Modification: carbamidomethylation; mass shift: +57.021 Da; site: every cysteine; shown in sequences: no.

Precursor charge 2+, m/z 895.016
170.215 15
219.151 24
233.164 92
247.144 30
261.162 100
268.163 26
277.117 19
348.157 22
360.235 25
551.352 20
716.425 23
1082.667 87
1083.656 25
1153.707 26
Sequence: FIVFEAPAVVLATGGIGK
Confidence: very likely
Modified residues: none
Calculated monoisotopic mass: 1788.0186 Da
Backbone bonds with an ion: 4 of 17
Marked peaks: 219.151 int. VF-CO; 233.164 a2+; 247.144 int. VF; 261.162 b2+; 348.157 int. FEA; 360.235 b3+; 1082.667 y12+; 1153.707 y13+

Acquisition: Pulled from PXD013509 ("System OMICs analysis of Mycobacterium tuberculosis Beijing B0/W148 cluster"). The sample derives from Mycobacterium tuberculosis. Sample conditions: material: cells; medium: Middlebrook 7H9 with OADC; extract: whole-cell lysate, in-gel trypsin digest. Proteolytic enzyme: trypsin. Which instrument? Q Exactive.